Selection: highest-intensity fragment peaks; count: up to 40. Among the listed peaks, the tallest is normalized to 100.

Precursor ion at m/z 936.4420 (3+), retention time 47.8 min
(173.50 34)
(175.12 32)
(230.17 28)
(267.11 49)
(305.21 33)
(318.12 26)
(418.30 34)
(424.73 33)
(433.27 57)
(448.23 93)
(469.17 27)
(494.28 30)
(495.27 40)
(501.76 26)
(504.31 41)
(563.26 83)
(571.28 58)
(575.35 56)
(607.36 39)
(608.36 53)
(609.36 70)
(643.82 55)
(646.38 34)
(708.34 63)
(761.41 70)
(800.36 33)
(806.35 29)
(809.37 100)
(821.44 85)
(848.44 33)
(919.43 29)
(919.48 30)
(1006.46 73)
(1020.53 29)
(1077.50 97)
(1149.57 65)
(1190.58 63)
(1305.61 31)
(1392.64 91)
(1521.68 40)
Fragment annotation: y1 +R at 175.12 | y3 +LC[Carbamidomethyl] at 448.23 | y4 +D at 563.26 | y6 +QD at 806.35 | y7 +L at 919.43 | y8 +S at 1006.46 | y9 +A at 1077.50 | y10 +I at 1190.58 | y11 +D at 1305.61 | y12 +S at 1392.64 | y13 +E at 1521.68 | b1 +[TMTpro]-Q at 433.27 | b2 +A at 504.31 | b3 +A at 575.35 | b4 +A at 646.38 | b5 +D at 761.41 | b6 +S at 848.44 | b7 +A at 919.48 | b8 +T at 1020.53 | b9 +E at 1149.57 | b10(2+) +H at 643.82 | b11(2+) +E at 708.34 | b13(2+) +SD at 809.37 | y2-NH3 at 318.12 | b13-H2O(2+) at 800.36 | internal-EH at 267.11 | internal-HESD at 469.17 | whole tag at 305.21
Likeliest peptide: [TMTpro]-QAAADSATEHESDIASLQDDLC[Carbamidomethyl]R
Estimated probability: 99%
Other possibilities: none
Formula: C107[13C]7H184N32[15N]2O46S; Theoretical neutral mass: 2806.3000 Da; Precursor error: +1.5 ppm; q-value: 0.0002; Residues the ladder does not order: Q18-D19, L21-C22

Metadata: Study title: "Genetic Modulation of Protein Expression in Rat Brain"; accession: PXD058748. Derived from Rattus norvegicus. Sample conditions: material: whole brain. The proteins underwent trypsin digestion. Spectra from Orbitrap Fusion, fragmentation method HCD.